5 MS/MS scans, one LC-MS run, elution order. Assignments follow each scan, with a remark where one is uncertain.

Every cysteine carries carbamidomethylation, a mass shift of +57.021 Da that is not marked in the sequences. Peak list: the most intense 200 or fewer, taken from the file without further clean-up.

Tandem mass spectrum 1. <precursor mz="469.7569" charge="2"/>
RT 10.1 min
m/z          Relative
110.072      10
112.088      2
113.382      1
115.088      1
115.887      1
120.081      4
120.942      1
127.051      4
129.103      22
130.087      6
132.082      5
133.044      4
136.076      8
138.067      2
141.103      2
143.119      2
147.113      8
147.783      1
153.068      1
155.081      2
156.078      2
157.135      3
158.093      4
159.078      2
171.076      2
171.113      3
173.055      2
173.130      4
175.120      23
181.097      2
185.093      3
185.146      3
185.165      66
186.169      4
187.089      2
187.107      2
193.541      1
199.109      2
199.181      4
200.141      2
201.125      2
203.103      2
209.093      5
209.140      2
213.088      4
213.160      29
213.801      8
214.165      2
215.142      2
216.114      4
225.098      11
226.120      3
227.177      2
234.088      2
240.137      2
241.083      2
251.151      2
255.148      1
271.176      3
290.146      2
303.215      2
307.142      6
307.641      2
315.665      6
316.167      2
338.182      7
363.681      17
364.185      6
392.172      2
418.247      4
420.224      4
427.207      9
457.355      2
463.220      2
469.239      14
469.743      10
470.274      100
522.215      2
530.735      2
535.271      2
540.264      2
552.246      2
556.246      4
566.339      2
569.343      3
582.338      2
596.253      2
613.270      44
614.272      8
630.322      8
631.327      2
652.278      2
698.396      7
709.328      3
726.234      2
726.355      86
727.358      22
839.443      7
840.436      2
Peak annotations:
175.120	y1+ +R
290.146	y2+ +D
427.207	y3+ +H
556.246	y4+ +E
613.270	y5+ +G
307.142	y5++
726.355	y6+ +L
363.681	y6++
839.443	y7+ +I
420.224	y7++
213.160	b2+ +VI
158.093	y1-NH3+
709.328	y6-NH3+
185.165	a2+
143.119	internal LG-CO
171.113	internal LG
199.181	internal IL-CO
227.177	internal IL
110.072	H immonium
112.088	R-NH3 immonium
186.169	a2+ isotope
214.165	b2+ isotope
307.641	y5++ isotope
364.185	y6++ isotope
614.272	y5+ isotope
727.358	y6+ isotope
Candidate: VILGEHDR
ID confidence: 98%
Modifications: none; Bond coverage: 7 of 7

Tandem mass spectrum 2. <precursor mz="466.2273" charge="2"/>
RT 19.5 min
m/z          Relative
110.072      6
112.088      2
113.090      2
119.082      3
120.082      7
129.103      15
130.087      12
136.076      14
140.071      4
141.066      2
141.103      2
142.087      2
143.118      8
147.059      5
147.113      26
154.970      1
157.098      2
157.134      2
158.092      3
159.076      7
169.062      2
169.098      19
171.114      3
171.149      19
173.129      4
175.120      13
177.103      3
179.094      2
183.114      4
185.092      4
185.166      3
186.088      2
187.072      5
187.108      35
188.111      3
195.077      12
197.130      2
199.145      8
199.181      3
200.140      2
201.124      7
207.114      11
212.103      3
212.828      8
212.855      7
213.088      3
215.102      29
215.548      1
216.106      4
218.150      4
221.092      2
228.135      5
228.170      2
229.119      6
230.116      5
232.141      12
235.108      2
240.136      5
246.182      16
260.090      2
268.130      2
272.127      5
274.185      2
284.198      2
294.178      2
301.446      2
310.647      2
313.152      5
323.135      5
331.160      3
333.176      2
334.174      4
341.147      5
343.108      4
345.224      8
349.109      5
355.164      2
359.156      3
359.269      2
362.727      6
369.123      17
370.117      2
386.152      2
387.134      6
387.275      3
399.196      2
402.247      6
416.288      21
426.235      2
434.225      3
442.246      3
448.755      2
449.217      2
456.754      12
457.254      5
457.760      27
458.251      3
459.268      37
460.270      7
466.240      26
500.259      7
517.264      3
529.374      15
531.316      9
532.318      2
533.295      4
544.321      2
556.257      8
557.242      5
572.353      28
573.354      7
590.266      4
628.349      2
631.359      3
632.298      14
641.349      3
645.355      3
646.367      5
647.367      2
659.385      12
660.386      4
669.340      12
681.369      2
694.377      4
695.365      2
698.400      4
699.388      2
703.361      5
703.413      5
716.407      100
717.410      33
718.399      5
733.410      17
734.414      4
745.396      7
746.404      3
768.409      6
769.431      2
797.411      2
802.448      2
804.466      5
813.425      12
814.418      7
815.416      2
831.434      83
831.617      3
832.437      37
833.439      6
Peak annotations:
175.120	y1+ +R
402.247	y3+ +IN
517.264	y4+ +D
632.298	y5+ +D
745.396	y6+ +I
187.072	b2+ +DA
158.092	y1-NH3+
169.062	b2-H2O+
159.076	a2+
112.088	R-NH3 immonium
746.404	y6+ isotope
Candidate: DAIDDINR
ID confidence: 75%
Other contenders: something else, probability 25%

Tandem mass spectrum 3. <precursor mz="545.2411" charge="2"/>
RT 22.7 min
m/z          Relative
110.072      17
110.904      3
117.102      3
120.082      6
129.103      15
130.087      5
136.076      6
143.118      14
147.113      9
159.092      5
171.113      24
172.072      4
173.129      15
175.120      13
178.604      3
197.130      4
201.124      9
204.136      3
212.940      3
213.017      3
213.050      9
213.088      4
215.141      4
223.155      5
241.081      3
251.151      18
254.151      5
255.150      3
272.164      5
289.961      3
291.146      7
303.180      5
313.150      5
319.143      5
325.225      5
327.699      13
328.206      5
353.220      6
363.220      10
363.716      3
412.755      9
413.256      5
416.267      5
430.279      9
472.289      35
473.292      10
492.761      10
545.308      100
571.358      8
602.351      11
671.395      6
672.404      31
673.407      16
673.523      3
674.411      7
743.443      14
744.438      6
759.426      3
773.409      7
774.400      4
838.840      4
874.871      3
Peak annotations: no assignments
Candidate: unknown

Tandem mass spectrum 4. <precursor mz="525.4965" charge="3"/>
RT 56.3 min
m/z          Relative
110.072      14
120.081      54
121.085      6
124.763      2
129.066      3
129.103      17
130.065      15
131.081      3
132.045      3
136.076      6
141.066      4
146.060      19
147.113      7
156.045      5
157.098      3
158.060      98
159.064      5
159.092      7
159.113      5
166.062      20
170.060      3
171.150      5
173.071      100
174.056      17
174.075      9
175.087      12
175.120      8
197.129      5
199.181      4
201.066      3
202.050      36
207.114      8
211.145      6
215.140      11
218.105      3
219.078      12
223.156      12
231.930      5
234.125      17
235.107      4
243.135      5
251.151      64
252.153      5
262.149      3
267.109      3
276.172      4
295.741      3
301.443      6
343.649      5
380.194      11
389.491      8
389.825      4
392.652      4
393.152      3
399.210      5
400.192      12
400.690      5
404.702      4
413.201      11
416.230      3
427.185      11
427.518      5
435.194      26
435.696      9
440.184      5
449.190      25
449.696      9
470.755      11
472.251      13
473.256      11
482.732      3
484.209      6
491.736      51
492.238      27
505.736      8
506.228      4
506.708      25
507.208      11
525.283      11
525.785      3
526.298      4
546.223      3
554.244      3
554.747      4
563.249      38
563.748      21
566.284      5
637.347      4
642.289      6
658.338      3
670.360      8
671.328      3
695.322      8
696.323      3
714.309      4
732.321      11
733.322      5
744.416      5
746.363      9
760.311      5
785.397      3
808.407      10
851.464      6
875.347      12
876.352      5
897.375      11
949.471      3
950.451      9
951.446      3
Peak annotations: no assignments
Candidate: no reliable match

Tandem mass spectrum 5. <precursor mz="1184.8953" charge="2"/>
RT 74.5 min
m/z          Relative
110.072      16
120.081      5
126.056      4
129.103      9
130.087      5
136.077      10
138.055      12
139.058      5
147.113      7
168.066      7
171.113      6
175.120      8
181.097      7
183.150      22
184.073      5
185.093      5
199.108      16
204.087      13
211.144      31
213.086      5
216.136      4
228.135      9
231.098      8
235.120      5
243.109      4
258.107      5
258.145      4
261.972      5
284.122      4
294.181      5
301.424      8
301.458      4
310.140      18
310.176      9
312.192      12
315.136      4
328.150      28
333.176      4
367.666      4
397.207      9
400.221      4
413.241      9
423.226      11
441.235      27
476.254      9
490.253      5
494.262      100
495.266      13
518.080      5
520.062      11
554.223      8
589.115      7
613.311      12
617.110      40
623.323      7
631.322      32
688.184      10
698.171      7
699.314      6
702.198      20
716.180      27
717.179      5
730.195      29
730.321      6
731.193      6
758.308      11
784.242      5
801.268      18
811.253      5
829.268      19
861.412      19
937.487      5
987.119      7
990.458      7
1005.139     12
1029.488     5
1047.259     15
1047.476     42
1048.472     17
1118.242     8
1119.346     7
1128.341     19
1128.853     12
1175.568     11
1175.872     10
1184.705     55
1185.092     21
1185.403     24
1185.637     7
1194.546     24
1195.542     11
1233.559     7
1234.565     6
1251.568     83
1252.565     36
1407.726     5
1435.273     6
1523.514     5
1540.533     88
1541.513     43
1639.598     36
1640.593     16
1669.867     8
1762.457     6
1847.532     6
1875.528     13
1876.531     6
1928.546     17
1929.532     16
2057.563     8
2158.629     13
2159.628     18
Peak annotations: no assignments
Candidate: not identified

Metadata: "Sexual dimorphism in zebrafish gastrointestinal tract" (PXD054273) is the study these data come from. Source organism: Danio rerio. Experimental condition: material: gastrointestinal tract. Enzyme: trypsin. Acquired on Q Exactive HF with HCD.